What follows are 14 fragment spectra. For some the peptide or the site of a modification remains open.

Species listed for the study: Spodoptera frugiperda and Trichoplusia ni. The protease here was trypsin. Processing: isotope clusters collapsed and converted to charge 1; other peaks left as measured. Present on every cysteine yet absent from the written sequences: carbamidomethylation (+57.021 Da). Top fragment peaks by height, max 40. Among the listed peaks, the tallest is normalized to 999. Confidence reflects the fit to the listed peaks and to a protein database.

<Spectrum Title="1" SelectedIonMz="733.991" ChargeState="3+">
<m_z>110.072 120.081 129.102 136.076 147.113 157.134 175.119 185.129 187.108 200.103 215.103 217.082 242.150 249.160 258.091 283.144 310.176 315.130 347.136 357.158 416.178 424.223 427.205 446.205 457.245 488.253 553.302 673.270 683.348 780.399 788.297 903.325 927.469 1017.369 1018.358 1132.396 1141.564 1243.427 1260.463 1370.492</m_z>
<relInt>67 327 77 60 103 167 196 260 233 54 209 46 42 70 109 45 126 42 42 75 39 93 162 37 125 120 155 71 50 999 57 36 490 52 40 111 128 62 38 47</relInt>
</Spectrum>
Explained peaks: H immonium = 110.072; a2 = 157.134; y1 = 175.119; b2 = 185.129; internal-DAQ = 315.130; internal-TDAQ = 416.178; y3 = 427.205; b6-H2O = 553.302; y5 = 673.270; y6 = 788.297; y7 = 903.325; y8 = 1017.369; y9 = 1132.396; y10-NH3 = 1243.427; y10 = 1260.463; y11-H2O = 1370.492
First choice: IAVTDAQLQQN[+0.9840]NDDMDHDR 0.65; else IAVTDAQLQQNN[+0.9840]DDMDHDR 0.30

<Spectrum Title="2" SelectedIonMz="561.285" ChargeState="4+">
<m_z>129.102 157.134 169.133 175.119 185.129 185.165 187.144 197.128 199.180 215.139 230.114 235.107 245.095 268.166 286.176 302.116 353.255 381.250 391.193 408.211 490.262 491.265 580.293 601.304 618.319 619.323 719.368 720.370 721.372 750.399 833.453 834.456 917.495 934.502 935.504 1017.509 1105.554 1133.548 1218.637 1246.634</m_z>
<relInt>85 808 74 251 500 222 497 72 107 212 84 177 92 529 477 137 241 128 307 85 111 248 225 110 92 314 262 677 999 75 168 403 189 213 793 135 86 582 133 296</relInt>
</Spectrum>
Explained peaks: y1-H2O = 129.102; a2 = 199.180; y4 = 408.211; y6 = 580.293; y8 = 750.399; a9 = 1105.554; b9 = 1133.548; a10 = 1218.637; b10 = 1246.634
First choice: LIEHFHQNNIPM[+15.9949]GLATSSSK isolated at M+2 0.90
Share of listed intensity explained: 15%
Residues whose order the peaks leave open: L1-N9, P11-M12, G13-L14, A15-T16, S17-K20

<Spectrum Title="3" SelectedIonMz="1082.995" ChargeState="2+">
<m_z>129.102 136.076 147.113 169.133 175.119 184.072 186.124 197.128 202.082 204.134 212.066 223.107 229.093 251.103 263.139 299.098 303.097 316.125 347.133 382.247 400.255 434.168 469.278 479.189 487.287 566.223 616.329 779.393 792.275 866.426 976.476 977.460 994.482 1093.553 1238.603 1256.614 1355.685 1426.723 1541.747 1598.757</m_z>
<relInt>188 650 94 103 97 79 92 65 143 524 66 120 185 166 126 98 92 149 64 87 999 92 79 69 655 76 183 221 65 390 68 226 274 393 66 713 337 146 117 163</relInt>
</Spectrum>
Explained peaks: y1-H2O = 129.102; Y immonium = 136.076; y1 = 147.113; internal-PV-CO = 169.133; internal-SN-H2O = 184.072; y2-H2O = 186.124; internal-PV = 197.128; internal-SN = 202.082; y2 = 204.134; a2 = 223.107; internal-NN = 229.093; b2 = 251.103; internal-VY = 263.139; internal-SNN = 316.125; b3-H2O = 347.133; y4-H2O = 382.247; y4 = 400.255; y5-H2O = 469.278; b4 = 479.189; y5 = 487.287; b5 = 566.223; y6 = 616.329; y7 = 779.393; b8-NH3 = 792.275; y8 = 866.426; y9-H2O = 976.476; y9-NH3 = 977.460; y9 = 994.482; y10 = 1093.553; y11-H2O = 1238.603; y11 = 1256.614; y12 = 1355.685; y13 = 1426.723; y14 = 1541.747; y15 = 1598.757
First choice: YSNNSGN[+0.9840]AVYVQSYESPVGK isolated at M+1 0.90
Share of listed intensity explained: 95%
Residues whose order the peaks leave open: Y1-S2, P17-V18

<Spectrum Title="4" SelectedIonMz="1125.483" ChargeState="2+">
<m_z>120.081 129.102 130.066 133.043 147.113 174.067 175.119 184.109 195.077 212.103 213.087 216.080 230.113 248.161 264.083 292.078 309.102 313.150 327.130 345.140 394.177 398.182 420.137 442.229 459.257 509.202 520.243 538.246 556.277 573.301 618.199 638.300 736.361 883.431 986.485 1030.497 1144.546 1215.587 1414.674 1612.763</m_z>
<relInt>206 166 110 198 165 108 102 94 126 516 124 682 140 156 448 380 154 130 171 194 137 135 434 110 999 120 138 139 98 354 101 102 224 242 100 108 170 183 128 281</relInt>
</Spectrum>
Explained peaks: F immonium = 120.081; y1-H2O = 129.102; a1 = 133.043; y1 = 147.113; internal-PN-CO = 184.109; internal-PN = 212.103; internal-DP = 213.087; internal-QT = 230.113; y2 = 248.161; a2 = 264.083; b2 = 292.078; internal-PNT = 313.150; internal-DPN = 327.130; internal-QTD = 345.140; internal-PNW = 398.182; b3 = 420.137; y4-NH3 = 442.229; y4 = 459.257; y5-NH3 = 556.277; y5 = 573.301; b5-H2O = 618.199; y6 = 736.361; y7 = 883.431; y8 = 1030.497; y9 = 1144.546; y10 = 1215.587; y13 = 1612.763
First choice: CMQTDPNWANFFYNPNTK isolated at M+2 0.99
Share of listed intensity explained: 75%
Residues whose order the peaks leave open: C1-M2, T4-D5, P6-W8, P15-N16

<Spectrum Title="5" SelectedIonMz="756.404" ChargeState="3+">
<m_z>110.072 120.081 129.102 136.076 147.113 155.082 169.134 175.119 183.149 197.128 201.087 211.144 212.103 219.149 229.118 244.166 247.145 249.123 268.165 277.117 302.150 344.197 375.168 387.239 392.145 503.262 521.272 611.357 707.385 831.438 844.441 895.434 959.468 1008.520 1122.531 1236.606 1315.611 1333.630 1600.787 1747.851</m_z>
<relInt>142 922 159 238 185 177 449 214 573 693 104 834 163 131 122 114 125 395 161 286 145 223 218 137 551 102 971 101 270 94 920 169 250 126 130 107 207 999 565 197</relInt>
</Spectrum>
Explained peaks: H immonium = 110.072; F immonium = 120.081; Y immonium = 136.076; internal-PG = 155.082; internal-PV-CO = 169.134; y1 = 175.119; a2 = 183.149; internal-PV = 197.128; b2 = 211.144; internal-PN = 212.103; internal-VF-CO = 219.149; internal-VF = 247.145; internal-PGL = 268.165; internal-FPG = 302.150; internal-PVF = 344.197; internal-PNY = 375.168; internal-PVFPGL = 611.357; y6 = 707.385; y7 = 844.441; y8 = 959.468; y9 = 1122.531; y11 = 1333.630; y14 = 1600.787; y15 = 1747.851
First choice: IPIPVFPGLPNYN[+0.9840]HGNYVVR 0.90
Share of listed intensity explained: 70%
Residues whose order the peaks leave open: I1-P2, I3-V5, P7-L9, P10-N11, G15-V19

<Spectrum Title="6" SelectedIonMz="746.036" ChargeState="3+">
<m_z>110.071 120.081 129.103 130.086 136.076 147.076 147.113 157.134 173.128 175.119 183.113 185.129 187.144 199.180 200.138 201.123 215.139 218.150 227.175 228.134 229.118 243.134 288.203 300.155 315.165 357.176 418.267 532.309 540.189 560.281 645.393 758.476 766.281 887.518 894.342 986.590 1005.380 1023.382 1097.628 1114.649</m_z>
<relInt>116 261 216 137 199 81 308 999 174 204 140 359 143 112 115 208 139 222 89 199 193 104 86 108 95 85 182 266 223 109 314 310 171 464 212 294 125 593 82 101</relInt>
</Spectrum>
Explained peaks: y1-H2O = 129.103; y1-NH3 = 130.086; y1 = 147.113; a2 = 157.134; b2 = 185.129; internal-LL-CO = 199.180; y2-H2O = 200.138; y2-NH3 = 201.123; internal-EL-CO = 215.139; y2 = 218.150; internal-LL = 227.175; internal-VQ = 228.134; internal-ID = 229.118; internal-EL = 243.134; b3 = 300.155; internal-LNS = 315.165; internal-QEV = 357.176; y4 = 418.267; y5 = 532.309; b5 = 540.189; y6 = 645.393; y7 = 758.476; b7 = 766.281; y8 = 887.518; b8 = 894.342; y9 = 986.590; b9-H2O = 1005.380; b9 = 1023.382; y10-NH3 = 1097.628; y10 = 1114.649
First choice: AIDSEPEQEVQVELLNSLAK and an aluminium ion in place of three protons (+23.958 Da), position not fixed by the fragments 0.90

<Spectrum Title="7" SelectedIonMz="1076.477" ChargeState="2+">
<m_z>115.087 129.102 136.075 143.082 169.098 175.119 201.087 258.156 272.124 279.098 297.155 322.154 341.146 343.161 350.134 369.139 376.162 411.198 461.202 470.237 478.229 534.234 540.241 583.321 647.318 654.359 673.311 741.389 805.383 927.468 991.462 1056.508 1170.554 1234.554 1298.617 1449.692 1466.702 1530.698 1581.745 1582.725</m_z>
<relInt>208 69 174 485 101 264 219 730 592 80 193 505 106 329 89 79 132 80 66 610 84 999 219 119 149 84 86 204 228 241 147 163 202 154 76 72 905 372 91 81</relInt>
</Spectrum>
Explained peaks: a2 = 115.087; Y immonium = 136.075; b2 = 143.082; internal-PA = 169.098; y1 = 175.119; internal-AE = 201.087; y2-CH4SO = 258.156; b3 = 272.124; internal-YD = 279.098; internal-PAQ = 297.155; y2 = 322.154; b4 = 343.161; internal-AYD = 350.134; internal-PAQN = 411.198; y4-CH4SO = 470.237; y4 = 534.234; internal-PAQNE = 540.241; y5-CH4SO = 583.321; y5 = 647.318; y6-CH4SO = 654.359; y7-CH4SO = 741.389; y7 = 805.383; y8-CH4SO = 927.468; y8 = 991.462; y9-CH4SO = 1056.508; y10-CH4SO = 1170.554; y10 = 1234.554; y11-CH4SO = 1298.617; y13-CH4SO = 1466.702; y13 = 1530.698
First choice: AAEAYDPAQNEWSALPDM[+15.9949]R isolated at M+1 0.99
Share of listed intensity explained: 91%
Residues whose order the peaks leave open: Y5-D6, P7-Q9, N10-E11, S13-A14, P16-D17

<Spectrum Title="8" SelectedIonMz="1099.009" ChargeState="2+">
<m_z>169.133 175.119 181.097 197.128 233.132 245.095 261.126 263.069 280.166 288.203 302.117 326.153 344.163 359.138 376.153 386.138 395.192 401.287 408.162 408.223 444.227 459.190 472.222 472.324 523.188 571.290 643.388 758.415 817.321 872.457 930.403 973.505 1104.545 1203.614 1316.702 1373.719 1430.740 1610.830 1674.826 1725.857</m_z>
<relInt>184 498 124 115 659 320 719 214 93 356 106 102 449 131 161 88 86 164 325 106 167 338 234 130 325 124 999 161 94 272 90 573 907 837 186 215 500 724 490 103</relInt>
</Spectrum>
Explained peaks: y1 = 175.119; internal-PM[+15.9949] = 245.095; y2 = 288.203; internal-PM[+15.9949]G = 302.117; internal-PM[+15.9949]GG = 359.138; y3 = 401.287; b3 = 408.162; internal-PM[+15.9949]GGI = 472.222; y4 = 472.324; b4 = 523.188; internal-PM[+15.9949]GGIV = 571.290; y6 = 643.388; y7 = 758.415; b8-CH4SO = 817.321; y8 = 872.457; b9-CH4SO = 930.403; y9 = 973.505; y10 = 1104.545; y11 = 1203.614; y12 = 1316.702; y13 = 1373.719; y14 = 1430.740; y16-CH4SO = 1610.830; y16 = 1674.826; y17-CH4SO = 1725.857
First choice: MLM[+31.9898]DPM[+15.9949]GGIVMTNDGNAILR 0.55; else M[+31.9898]LMDPM[+15.9949]GGIVMTNDGNAILR 0.30

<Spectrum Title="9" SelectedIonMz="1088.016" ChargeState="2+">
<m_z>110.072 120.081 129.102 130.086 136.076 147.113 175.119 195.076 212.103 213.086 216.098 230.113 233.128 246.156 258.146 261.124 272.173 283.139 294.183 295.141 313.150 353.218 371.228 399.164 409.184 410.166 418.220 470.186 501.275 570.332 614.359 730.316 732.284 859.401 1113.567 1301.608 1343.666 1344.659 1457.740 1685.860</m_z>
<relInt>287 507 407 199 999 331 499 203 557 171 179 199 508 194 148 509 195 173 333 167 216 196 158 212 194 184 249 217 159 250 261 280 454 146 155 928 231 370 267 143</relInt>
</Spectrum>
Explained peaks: F immonium = 120.081; y1-H2O = 129.102; y1-NH3 = 130.086; Y immonium = 136.076; y1 = 147.113; b2-NH3 = 195.076; b2 = 212.103; y2 = 294.183; internal-PNT-H2O = 295.141; internal-PNT = 313.150; b4-H2O = 409.184; b4-NH3 = 410.166; internal-PDEQ = 470.186; y4 = 570.332; internal-PDEQFD = 732.284; y10 = 1301.608
First choice: NPNTLM[+15.9949]SVPDEQFDYLFK isolated at M+1 0.75

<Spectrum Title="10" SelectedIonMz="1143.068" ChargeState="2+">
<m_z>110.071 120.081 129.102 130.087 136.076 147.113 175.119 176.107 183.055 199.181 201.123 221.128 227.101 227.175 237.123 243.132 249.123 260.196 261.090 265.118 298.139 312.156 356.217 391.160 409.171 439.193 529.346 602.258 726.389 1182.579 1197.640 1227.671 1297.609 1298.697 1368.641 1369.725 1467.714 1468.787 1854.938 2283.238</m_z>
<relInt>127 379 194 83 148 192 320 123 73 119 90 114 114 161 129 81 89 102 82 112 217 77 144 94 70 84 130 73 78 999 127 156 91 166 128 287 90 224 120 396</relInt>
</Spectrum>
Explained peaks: F immonium = 120.081; Y immonium = 136.076; y1 = 175.119; a2 = 199.181; internal-SL = 201.123; b2 = 227.175; internal-LE = 243.132; internal-EM = 261.090; b3 = 356.217; y5 = 726.389; y9 = 1182.579; y10 = 1297.609; y11 = 1368.641; y12 = 1467.714
First choice: LLEMESLVADPTEEYQFLR isolated at M+2 0.90
Share of listed intensity explained: 44%
Residues whose order the peaks leave open: M4-L7, P11-E14, Y15-L18

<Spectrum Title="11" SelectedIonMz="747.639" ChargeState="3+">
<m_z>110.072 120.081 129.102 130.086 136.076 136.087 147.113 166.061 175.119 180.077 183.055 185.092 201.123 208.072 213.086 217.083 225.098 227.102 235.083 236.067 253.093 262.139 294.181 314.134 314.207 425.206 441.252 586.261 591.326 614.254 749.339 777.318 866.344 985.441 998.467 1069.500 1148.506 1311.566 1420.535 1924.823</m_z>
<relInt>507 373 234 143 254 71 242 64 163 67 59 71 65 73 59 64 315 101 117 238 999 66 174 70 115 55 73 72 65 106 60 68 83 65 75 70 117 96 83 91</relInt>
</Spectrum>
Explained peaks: H immonium = 110.072; F immonium = 120.081; y1-H2O = 129.102; y1-NH3 = 130.086; Y immonium = 136.076; y1 = 147.113; internal-ES = 217.083; a2 = 225.098; internal-PE = 227.102; b2-H2O = 235.083; b2 = 253.093; y2 = 294.181; internal-PES = 314.134; y3 = 441.252; internal-PESYH = 614.254; internal-PESYHY = 777.318; b7 = 866.344; y7-CH4SO = 985.441; y8-CH4SO = 1148.506; y9-CH4SO = 1311.566; y14-CH4SO = 1924.823
First choice: DHPESYHYYM[+15.9949]W[+31.9898]NEFFK 0.35

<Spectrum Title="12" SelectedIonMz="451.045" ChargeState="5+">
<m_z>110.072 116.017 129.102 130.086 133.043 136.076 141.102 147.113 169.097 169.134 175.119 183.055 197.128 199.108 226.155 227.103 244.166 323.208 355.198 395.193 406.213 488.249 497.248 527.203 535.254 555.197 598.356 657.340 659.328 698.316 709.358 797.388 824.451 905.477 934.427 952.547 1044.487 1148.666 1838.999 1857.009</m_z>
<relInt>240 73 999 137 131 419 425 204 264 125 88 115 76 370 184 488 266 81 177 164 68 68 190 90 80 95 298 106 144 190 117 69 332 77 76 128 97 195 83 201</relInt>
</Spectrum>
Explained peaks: y1-H2O = 129.102; y1-NH3 = 130.086; a2 = 141.102; y1 = 147.113; b2 = 169.097; y2-H2O = 226.155; y2 = 244.166; internal-PPK = 323.208; y6-H2O++ = 355.198; b4 = 395.193; y5 = 598.356; y7 = 824.451; y8 = 952.547; y10 = 1148.666; y16-H2O = 1838.999; y16 = 1857.009
First choice: PAPEPPKQEEPVKPEPEKPK 0.90
Share of listed intensity explained: 54%
Residues whose order the peaks leave open: P1-A2, P3-E4, P5-E10, P11-V12, P14-E15, P16-K18

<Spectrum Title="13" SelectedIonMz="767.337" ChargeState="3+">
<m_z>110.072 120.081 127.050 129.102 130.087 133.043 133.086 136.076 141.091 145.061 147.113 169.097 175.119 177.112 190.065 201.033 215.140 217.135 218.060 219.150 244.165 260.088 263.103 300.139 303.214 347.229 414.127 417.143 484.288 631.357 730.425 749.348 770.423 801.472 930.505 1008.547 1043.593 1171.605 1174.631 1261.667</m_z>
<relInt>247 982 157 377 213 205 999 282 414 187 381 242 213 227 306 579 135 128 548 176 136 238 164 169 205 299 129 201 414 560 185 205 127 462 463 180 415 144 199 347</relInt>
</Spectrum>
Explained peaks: H immonium = 110.072; F immonium = 120.081; internal-GS-H2O = 127.050; y1-H2O = 129.102; y1-NH3 = 130.087; C(cam) immonium = 133.043; internal-GS = 145.061; y1 = 147.113; a2 = 190.065; b2 = 218.060; internal-N[+0.9840]GS = 260.088; internal-DF = 263.103; y3 = 347.229; y4 = 484.288; y5 = 631.357; y6 = 730.425; y8 = 930.505; y9 = 1043.593; y10 = 1174.631; y11 = 1261.667
First choice: GCN[+0.9840]GSGDFDQSMLEAVFHSIK 0.85
Share of listed intensity explained: 56%
Residues whose order the peaks leave open: G1-C2, N3-Q10, E14-A15, S19-I20

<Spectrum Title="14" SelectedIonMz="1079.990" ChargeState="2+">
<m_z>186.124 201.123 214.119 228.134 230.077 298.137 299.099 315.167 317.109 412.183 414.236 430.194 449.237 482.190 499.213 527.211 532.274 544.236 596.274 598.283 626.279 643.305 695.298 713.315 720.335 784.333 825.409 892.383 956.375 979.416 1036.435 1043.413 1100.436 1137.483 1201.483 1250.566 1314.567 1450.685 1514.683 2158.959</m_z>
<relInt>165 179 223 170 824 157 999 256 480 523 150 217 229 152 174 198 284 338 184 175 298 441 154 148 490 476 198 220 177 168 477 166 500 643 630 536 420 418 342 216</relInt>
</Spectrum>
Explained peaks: internal-NV-CO = 186.124; internal-SL = 201.123; internal-NV = 214.119; internal-LN = 228.134; b2 = 230.077; b3-H2O = 299.099; internal-SLN = 315.167; b3 = 317.109; b4-H2O = 412.183; internal-SLNV = 414.236; b4 = 430.194; y4 = 449.237; b5-NH3 = 527.211; y5-CH4SO = 532.274; b5 = 544.236; y5 = 596.274; b6-NH3 = 626.279; b6 = 643.305; b7-NH3 = 713.315; y7-CH4SO = 720.335; y7 = 784.333; b8-H2O = 825.409; y9-CH4SO = 892.383; y9 = 956.375; y10-CH4SO = 979.416; y11-CH4SO = 1036.435; y10 = 1043.413; y11 = 1100.436; y12-CH4SO = 1137.483; y12 = 1201.483; y13-CH4SO = 1250.566; y13 = 1314.567; y15-CH4SO = 1450.685; y15 = 1514.683
First choice: NDSLNVSIITGSGDGMM[+15.9949]NTSK isolated at M+2 0.85
Share of listed intensity explained: 92%
Residues whose order the peaks leave open: N1-D2, S7-I8, G13-D14, G15-M16, N18-K21